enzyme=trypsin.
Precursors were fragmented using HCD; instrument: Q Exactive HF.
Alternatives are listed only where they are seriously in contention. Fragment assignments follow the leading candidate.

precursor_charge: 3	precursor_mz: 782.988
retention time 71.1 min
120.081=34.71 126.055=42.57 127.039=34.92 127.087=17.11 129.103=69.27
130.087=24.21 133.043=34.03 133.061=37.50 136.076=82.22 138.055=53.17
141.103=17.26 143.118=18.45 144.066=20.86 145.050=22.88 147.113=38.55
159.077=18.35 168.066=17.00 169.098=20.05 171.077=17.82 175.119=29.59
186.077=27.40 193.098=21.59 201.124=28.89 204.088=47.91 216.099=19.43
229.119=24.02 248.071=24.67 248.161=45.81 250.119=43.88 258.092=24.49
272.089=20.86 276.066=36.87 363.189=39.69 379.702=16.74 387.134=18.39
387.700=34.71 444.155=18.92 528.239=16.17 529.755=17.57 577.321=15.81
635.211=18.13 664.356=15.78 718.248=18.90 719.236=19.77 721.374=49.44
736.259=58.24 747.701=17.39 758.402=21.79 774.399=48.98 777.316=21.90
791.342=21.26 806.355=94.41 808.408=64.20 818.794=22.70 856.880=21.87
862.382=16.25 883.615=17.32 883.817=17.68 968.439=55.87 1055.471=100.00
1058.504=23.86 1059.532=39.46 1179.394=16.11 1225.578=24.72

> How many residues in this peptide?
Peptide length = 22 residues.

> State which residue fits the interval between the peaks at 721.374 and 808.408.
The spacing comes out at 87.034. That corresponds to serine (S), residue mass 87.032.

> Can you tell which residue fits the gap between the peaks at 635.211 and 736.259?
A difference of 101.048 is observed; it matches threonine (T), residue mass 101.048.

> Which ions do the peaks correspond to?
y1-H2O at 129.10; y1-NH3 at 130.09; Imm-C(cam) at 133.04; y1 at 147.11; int SA at 159.08; int LS at 201.12; int NT at 216.10; int ID at 229.12; a2 at 248.07; y2 at 248.16; int PC(cam) at 258.09; b2 at 276.07; y3 at 363.19; int PC(cam)E at 387.13; int PC(cam)EG at 444.16; y10(2+) at 528.24; y5 at 577.32; b6 at 635.21; y6 at 664.36; b7-H2O at 718.25; b7-NH3 at 719.24; y7 at 721.37; b7 at 736.26; prec-NH3(3+) at 777.32; y15(2+) at 806.36; y8 at 808.41; y16(2+) at 856.88; y9 at 968.44; y10 at 1055.47; y12 at 1225.58

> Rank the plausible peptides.
DC(cam)SSANTPC(cam)EGLSC(cam)SGSTIDTK (confidence 99%)

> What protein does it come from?
Wing disc-specific protein (CB10, Q8WPH2), residues 285 to 306.

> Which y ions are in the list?
y1, y2, y3, y5, y6, y7, y8, y9, y10, y12, y15 and y16.